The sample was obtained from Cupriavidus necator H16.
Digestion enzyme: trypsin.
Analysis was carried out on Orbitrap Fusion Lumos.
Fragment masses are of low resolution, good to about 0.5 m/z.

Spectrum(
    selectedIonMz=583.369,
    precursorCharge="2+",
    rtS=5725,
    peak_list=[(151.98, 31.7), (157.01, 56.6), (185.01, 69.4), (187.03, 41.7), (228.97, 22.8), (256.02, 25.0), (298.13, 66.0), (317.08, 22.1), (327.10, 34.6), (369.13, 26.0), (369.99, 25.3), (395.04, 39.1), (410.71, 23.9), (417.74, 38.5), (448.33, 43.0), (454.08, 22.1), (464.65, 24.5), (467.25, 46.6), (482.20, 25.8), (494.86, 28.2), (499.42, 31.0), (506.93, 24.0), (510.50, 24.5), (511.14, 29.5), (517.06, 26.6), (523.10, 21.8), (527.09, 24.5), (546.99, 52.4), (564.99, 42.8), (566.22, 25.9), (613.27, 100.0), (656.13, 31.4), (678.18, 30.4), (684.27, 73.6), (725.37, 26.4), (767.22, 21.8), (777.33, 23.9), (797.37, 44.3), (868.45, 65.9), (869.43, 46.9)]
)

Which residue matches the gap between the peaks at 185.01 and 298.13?
The gap comes to 113.12. The residue that fits is leucine or isoleucine (L/I), residue mass 113.08.

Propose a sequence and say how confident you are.
1. ALIALAPQQLK, probability 0.99

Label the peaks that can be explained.
613.27 [y5], 684.27 [y6], 797.37 [y7], 868.45 [y8], 185.01 [b2], 298.13 [b3], 369.13 [b4], 482.20 [b5], 157.01 [a2], 869.43 [y8 isotope]

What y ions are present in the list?
y5, y6, y7 and y8.

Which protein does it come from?
Acyl carrier protein phosphodiesterase (H16_A2290, Q0K9D5), residues 26 to 36.

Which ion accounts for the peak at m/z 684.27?
m/z 684.27: y6, the last 6 residues (APQQLK), charge 1+.